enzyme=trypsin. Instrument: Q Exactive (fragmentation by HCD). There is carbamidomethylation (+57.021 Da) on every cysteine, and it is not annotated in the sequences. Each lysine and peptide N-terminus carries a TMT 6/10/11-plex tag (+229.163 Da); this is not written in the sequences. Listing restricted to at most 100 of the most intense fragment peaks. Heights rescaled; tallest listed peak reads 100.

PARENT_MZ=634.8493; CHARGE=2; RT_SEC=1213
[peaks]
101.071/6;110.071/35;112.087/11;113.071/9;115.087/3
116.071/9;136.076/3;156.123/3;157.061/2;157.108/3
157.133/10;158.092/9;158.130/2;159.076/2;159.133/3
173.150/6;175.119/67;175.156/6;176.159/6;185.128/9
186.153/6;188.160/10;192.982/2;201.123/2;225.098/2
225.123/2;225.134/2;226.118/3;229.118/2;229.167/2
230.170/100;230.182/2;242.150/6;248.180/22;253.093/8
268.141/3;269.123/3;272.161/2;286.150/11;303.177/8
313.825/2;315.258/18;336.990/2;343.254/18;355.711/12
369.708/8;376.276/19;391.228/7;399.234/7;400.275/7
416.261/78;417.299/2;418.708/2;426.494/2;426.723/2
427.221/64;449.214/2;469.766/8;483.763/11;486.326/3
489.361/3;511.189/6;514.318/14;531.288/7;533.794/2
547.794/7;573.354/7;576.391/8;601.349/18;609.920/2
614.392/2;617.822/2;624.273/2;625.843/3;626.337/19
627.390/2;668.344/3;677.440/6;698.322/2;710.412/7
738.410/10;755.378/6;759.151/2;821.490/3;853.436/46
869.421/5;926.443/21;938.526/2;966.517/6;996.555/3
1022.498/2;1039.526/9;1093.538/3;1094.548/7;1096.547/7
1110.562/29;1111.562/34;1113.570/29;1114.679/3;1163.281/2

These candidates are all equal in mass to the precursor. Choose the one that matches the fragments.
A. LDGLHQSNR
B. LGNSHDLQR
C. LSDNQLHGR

B

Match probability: 99%
Annotation: 175.12: y1; 303.18: y2; 416.26: y3; 531.29: y4; 668.34: y5; 755.38: y6; 869.42: y7; 926.44: y8; 343.25: b1; 400.28: b2; 514.32: b3; 601.35: b4; 738.41: b5; 369.71: b5^2; 853.44: b6; 427.22: b6^2; 966.52: b7; 483.76: b7^2; 547.79: b8^2; 157.11: y1-H2O; 158.09: y1-NH3; 286.15: y2-NH3; 399.23: y3-NH3; 418.71: b6-NH3^2; 315.26: a1; 486.33: a3; 573.35: a4; 710.41: a5; 938.53: a7; 625.84: parent-H2O^2; 626.34: parent-NH3^2; 201.12: int(DL-CO); 225.10: int(SH); 229.12: int(DL); 242.15: int(LQ); 253.09: int(HD); 101.07: immonium Q; 110.07: immonium H; 112.09: immonium R-NH3; 230.17: whole tag